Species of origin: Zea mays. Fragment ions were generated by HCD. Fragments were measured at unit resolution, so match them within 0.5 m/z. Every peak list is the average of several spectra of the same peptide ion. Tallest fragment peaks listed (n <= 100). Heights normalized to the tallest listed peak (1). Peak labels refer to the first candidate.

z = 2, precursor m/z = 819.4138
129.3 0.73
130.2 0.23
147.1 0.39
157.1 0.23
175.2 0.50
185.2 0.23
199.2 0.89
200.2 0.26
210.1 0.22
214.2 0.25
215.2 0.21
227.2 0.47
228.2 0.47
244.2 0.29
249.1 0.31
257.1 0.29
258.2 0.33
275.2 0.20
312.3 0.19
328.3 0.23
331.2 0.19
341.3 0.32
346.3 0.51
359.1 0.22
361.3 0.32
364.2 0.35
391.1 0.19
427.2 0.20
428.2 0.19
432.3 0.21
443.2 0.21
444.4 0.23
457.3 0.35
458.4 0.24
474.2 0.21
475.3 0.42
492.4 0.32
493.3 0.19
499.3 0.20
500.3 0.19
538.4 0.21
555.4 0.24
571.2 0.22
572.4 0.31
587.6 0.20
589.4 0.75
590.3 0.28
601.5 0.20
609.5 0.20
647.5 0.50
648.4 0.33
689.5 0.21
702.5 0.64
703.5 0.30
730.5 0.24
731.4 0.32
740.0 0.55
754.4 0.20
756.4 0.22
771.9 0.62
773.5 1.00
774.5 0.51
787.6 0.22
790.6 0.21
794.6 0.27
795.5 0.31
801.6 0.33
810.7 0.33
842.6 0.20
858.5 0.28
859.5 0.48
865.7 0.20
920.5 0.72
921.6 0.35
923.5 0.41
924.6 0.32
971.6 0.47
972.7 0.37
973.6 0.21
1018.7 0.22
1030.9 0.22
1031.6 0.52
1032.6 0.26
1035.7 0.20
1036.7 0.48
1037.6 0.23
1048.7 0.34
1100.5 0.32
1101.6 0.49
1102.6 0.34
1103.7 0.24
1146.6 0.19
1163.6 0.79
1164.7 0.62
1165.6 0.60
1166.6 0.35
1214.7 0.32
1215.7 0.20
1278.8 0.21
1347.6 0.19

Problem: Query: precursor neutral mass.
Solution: From (m/z − 1.00728) × 2 we get 1636.813 Da.

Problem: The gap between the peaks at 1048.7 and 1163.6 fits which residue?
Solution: A difference of 114.9 is observed; it matches aspartate (D), residue mass 115.0.

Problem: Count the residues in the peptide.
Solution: 14 residues in total.

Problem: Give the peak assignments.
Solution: 147.1 is y1; 199.2 is a2; 227.2 is b2; 257.1 is y2-H2O; 275.2 is y2; 328.3 is b3; 346.3 is y3; 457.3 is b4-H2O; 475.3 is y4 or b4; 572.4 is b5-H2O; 589.4 is y5; 590.3 is b5; 702.5 is y6; 703.5 is y6 isotope; 756.4 is y7-NH3; 773.5 is y7; 774.5 is y7 isotope; 810.7 is prec-H2O++; 920.5 is y8; 921.6 is y8 isotope; 1031.6 is b9-H2O; 1048.7 is y9; 1146.6 is b10-NH3 or y10-NH3; 1163.6 is y10; 1164.7 is y10 isotope

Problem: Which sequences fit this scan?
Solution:
1. LLTM(ox)DQFALNEAQK [99%]

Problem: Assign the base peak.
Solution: The peak at m/z 773.5 belongs to y7, i.e. the last 7 residues (ALNEAQK), charge 1+.

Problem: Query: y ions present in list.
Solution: y1, y2, y3, y5, y6, y7, y8, y9 and y10.